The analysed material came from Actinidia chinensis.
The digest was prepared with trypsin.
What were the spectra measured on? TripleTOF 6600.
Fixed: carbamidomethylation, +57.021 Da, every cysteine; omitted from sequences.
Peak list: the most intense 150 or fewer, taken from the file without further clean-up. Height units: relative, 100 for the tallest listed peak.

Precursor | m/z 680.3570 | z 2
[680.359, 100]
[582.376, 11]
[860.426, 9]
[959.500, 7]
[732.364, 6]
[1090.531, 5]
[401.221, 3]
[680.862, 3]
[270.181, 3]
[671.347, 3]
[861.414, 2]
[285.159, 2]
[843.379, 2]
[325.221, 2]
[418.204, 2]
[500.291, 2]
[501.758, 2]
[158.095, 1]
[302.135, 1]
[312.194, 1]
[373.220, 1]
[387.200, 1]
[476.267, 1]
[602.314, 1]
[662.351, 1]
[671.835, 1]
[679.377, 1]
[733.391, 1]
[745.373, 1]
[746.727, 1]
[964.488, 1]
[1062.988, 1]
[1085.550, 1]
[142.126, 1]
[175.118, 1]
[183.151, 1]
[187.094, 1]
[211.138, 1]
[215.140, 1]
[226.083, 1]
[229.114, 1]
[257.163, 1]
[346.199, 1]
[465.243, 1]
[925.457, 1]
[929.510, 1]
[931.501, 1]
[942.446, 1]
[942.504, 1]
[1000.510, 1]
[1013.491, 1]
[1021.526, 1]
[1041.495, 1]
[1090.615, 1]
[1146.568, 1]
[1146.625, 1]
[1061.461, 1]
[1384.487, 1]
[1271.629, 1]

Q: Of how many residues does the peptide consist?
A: 12 residues in total.

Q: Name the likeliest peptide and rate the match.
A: VGLMVQNTVNER (0.99)

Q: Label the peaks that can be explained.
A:
m/z 158.10: y1-NH3
m/z 175.12: y1
m/z 270.18: b3
m/z 401.22: b4
m/z 418.20: y3
m/z 500.29: b5
m/z 602.31: y10 2+
m/z 671.35: precursor-H2O 2+
m/z 671.84: precursor-NH3 2+
m/z 680.36: precursor 2+
m/z 680.86: precursor 2+ M+1
m/z 732.36: y6
m/z 860.43: y7
m/z 942.50: b9
m/z 959.50: y8
m/z 1090.53: y9

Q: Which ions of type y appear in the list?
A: y1, y3, y6, y7, y8, y9 and y10.

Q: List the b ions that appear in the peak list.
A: b3, b4, b5 and b9.